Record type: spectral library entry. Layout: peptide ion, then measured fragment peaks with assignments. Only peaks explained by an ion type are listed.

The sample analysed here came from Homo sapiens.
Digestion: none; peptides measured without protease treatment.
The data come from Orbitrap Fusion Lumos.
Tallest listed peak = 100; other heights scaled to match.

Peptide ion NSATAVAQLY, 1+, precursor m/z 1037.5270
182.081 17 y1
202.082 34 b2
242.113 15 int SAT-18
242.150 12 int AVA
260.124 9 int SAT
272.160 10 int TAV
273.119 26 b3
299.171 26 int VAQ
313.186 15 int AQL
331.160 12 int SATA
343.196 14 int ATAV
374.166 27 b4
405.213 10 y3-18
427.192 100 b5-18
428.177 24 b5-17
445.203 36 b5
516.278 11 a6
526.260 29 b6-18
527.246 23 b6-17
544.273 33 b6
597.298 15 b7-18
598.284 11 b7-17
615.307 16 b7
Probability correct: 99%

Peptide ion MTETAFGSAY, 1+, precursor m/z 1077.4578
104.053 14 Imm-M
120.081 60 Imm-F
182.081 26 y1
205.099 33 a2
233.095 63 b2
253.117 25 y2
274.118 37 int FGS-18
276.133 19 int AFG
284.123 52 int ETA-18
292.128 43 int FGS
302.132 19 int ETA
302.152 13 int TAF-18
314.133 100 int TET-18
320.159 27 int TAF
322.138 13 y3-18
332.143 42 int TET
340.149 16 y3
362.136 21 b3
363.165 26 int AFGS
379.159 17 y4-18
403.181 33 int TETA
463.183 31 b4
506.227 17 a5
516.210 61 b5-18
526.227 14 y5-18
534.222 25 b5
544.239 16 y5
663.278 14 b6-18
Probability correct: 99%